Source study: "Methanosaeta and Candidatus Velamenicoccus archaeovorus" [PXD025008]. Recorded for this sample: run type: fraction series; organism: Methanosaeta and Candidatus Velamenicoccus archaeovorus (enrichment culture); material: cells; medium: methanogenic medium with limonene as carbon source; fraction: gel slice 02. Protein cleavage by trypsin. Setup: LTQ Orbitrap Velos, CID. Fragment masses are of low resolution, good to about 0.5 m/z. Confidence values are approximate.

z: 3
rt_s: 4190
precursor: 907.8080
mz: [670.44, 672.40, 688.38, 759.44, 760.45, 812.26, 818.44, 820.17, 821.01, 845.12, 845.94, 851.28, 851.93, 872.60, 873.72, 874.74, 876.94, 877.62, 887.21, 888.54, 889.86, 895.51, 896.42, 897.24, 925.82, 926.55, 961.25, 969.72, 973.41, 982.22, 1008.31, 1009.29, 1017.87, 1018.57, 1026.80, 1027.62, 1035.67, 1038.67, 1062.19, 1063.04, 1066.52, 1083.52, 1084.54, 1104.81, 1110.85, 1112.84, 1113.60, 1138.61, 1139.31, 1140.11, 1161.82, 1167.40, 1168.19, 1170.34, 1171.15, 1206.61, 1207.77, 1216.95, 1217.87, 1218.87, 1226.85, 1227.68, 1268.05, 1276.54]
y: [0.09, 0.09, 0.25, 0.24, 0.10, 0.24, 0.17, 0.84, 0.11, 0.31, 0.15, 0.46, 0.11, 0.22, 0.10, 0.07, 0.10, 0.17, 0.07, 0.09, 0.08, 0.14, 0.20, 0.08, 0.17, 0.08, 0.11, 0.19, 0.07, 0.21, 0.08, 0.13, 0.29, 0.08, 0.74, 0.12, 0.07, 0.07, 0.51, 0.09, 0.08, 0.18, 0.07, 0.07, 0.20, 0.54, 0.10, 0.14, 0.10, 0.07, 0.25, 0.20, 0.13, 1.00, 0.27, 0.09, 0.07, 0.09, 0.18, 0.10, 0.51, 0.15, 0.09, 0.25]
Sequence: AVVIDTANQGNPVVHGNYLAWLDVR - 99%
PTMs: none
Theoretical neutral mass: 2720.4034 Da
Error: -0.5 ppm
Peak identities: y21 2+ at 1170.34, y14 2+ at 820.17, y18 2+ at 1026.80, y20 2+ at 1112.84, y19 2+ at 1062.19, y22 2+ at 1226.85, y23 3+ at 851.28, y5 at 688.38, y6 at 759.44, y7 at 872.60, b19 2+ at 982.22, b22 2+ at 1167.40, b21 2+ at 1110.85, y17 2+ at 969.72, b11 at 1083.52, b9-NH3 at 895.51, y7 13C at 873.72, y6 13C at 760.45, y15 2+ at 876.94, y10 at 1206.61, y11 2+ at 672.40, b7 at 670.44, b11-NH3 at 1066.52, y8-NH3 at 1018.57, y10 13C at 1207.77, y8 at 1035.67, b11 13C at 1084.54